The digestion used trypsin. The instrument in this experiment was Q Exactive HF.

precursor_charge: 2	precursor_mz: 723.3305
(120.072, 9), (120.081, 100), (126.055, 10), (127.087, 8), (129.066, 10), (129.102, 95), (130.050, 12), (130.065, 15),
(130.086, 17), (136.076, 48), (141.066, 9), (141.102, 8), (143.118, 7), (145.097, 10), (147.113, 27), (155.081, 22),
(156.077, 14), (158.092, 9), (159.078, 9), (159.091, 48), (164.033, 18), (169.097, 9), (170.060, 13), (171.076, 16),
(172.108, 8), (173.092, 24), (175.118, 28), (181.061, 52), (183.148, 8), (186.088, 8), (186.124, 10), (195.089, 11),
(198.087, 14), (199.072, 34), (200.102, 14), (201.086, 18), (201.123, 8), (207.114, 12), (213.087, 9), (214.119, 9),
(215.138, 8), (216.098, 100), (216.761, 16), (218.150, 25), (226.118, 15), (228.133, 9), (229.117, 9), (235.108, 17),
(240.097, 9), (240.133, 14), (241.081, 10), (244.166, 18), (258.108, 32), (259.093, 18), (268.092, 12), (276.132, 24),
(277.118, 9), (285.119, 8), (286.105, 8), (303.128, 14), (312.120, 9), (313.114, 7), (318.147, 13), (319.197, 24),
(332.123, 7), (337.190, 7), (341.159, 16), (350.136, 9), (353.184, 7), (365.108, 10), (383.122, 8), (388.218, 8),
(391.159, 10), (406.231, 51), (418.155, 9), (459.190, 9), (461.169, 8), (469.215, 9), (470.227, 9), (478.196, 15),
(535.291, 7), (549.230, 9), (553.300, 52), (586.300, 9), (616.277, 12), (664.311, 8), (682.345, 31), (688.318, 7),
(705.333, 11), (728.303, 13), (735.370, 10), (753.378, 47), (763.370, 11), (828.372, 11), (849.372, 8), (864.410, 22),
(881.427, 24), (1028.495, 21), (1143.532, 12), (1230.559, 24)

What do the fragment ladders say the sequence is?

The uncharged mass of the precursor at m/z 723.3305 (2+) is 1444.646 Da.

y series | from C-terminus | start H2O + H+ (19.018):
y1 147.113: +128.095 = K
y2 218.150: +71.037 = A
y3 319.197: +101.047 = T
y4 406.231: +87.034 = S
y5 553.300: +147.069 = F
y6 682.345: +129.045 = E
y7 753.378: +71.033 = A
y8 881.427: +128.049 = Q
y9 1028.495: +147.068 = F
y10 1143.532: +115.037 = D
y11 1230.559: +87.027 = S
From: last y ion; to: whole peptide (MH+); difference: 215.09 = perhaps N + T, or Q + S (order unknown)

We read the b series from the N-terminus, starting from a proton (1.007):
b2 216.098: +215.091 = perhaps N + T, or Q + S (order unknown)
b3 303.128: +87.030 = S
b4 418.155: +115.027 = D

That gives [215.091]SDFQAEFSTAK; these steps do not settle the rest.

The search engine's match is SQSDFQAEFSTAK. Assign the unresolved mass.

215.091 = SQ (calculated 215.091)
Whole peptide: calculated 1444.647 Da, measured 1444.646.

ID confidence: 99%
Fragment assignments:
ion	m/z
b2+	216.098
F immonium	120.081
y1-H2O+	129.102
y5+	553.300
y4+	406.231
y7+	753.378
b2-NH3+	199.072
y6+	682.345
y1+	147.113
y2+	218.150
y11+	1230.559
y8+	881.427
y3+	319.197
y8-NH3+	864.410
y9+	1028.495
y1-NH3+	130.086
internal QSDF	478.196
b3+	303.128
b2-H2O+	198.087
y10+	1143.532
y7-H2O+	735.370
internal DFQ	391.159
internal SDF	350.136
b4+	418.155
y4-H2O+	388.218
y2-NH3+	201.123
b3-NH3+	286.105
b3-H2O+	285.119
y5-H2O+	535.291
internal SDF-H2O	332.123